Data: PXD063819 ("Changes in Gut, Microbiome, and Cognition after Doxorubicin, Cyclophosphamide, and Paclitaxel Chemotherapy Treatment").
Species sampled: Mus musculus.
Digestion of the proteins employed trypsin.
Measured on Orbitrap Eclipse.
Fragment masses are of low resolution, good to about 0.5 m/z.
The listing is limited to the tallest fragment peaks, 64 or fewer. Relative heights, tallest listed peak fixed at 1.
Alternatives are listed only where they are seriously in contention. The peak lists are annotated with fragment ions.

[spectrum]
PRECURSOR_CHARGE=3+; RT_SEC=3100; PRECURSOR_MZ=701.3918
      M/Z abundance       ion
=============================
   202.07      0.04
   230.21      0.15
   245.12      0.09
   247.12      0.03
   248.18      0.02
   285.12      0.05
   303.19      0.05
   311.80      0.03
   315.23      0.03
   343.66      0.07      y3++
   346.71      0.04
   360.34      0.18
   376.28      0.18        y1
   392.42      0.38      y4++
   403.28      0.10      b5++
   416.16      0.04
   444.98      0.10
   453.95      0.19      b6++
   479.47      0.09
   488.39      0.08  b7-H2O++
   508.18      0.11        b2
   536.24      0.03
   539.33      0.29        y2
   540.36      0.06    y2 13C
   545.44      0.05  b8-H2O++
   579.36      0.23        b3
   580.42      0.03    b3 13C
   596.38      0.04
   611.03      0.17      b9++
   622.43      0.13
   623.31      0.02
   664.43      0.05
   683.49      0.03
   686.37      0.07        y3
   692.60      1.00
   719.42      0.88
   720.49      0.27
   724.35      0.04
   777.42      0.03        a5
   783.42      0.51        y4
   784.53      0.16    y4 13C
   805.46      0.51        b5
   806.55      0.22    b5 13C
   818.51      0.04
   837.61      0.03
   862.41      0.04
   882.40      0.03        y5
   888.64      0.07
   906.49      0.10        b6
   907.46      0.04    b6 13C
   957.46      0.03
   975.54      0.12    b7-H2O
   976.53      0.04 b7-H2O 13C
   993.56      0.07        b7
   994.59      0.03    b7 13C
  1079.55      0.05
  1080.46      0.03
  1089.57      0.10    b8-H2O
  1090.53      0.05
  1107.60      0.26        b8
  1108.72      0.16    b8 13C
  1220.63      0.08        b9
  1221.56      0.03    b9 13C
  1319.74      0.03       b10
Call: (+229.16)-YDALITSNLVPM(+15.99)YK(+229.16)
Conf.: almost certain
Modified residues: a TMT 6/10/11-plex tag on the N-terminus, oxidation on M12 and a TMT 6/10/11-plex tag on K14
Formula: C91[13C]8H158N18[15N]2O27S
Calculated monoisotopic mass: 2101.1535 Da
Mass error: +0.0 ppm
Explained intensity: 55%
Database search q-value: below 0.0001
Organism: Mus musculus
Observed mass: 2101.154 Da